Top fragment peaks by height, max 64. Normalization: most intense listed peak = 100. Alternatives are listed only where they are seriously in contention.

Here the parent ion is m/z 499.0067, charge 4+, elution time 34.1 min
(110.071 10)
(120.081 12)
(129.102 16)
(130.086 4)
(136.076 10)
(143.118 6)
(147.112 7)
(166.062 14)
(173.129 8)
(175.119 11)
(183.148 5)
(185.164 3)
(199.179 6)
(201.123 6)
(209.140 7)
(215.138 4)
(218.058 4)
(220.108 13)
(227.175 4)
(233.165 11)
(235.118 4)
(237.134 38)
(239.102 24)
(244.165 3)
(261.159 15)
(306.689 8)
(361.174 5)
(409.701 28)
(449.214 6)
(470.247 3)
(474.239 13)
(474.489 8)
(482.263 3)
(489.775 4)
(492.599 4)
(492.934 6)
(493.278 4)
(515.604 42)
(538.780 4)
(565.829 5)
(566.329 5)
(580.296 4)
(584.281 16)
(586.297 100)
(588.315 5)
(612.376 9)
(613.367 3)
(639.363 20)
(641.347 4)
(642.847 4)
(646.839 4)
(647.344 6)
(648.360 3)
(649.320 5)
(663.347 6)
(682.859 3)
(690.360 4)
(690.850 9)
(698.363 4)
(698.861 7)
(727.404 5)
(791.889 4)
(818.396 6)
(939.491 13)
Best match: VHPDVRALGTEPHFFDR
Probability: 0.90
Competing matches: none
Modified residues: none; Molecular formula: C90H133N27O25; Neutral mass: 1991.998 Da
Peak assignments: y15^3+ 586.297, y13^3+ 515.604, b2 237.134, y6^2+ 409.701, y4 584.281, y16^4+ 474.239, imm F 120.081, y1 175.119, imm H 110.071, y16^4+ M+1 474.489, a2 209.140, b4 449.214, y6 818.396, y5^2+ 361.174, b11^2+ 588.315, int(HP) 235.118

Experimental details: Conditions of this sample: run type: standard. The fragments were produced by HCD. Source: synthetic peptides.